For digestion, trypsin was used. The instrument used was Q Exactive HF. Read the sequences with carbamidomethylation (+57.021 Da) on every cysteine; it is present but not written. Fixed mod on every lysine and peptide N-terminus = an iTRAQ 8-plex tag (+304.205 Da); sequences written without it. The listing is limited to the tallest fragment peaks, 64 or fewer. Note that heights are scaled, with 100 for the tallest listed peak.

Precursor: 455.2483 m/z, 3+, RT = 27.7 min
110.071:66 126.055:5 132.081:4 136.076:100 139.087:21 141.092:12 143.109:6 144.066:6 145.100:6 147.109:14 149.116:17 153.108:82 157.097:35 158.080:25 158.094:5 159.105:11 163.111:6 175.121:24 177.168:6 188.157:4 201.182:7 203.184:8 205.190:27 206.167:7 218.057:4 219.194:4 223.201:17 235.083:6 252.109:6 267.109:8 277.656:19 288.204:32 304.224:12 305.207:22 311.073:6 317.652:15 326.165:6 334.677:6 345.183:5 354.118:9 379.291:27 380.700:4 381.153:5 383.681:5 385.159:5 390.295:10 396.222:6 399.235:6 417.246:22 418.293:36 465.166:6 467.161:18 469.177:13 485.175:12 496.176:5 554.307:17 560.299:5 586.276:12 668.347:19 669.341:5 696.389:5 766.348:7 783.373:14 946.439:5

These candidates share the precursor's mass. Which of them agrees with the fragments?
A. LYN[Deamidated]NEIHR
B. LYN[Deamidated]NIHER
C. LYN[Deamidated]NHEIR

The answer is C. The counts of b and y ions that match are 9 for A, 9 for B and 11 for C.

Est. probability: 99%
Matched peaks: immonium Y (136.08), immonium H (110.07), b1 (418.29), y2 (288.20), y1 (175.12), y3 (417.25), y4²⁺ (277.66), y5 (668.35), y4 (554.31), y6 (783.37), a1 (390.30), internal HE (267.11), y6-NH3 (766.35), internal NH (252.11), y3-H2O (399.24), y5-NH3²⁺ (326.17), y5²⁺ (334.68), b3 (696.39), y1-NH3 (158.09), y6-NH3²⁺ (383.68), internal N[Deamidated]NHE (496.18), y7 (946.44), internal NHE (381.15)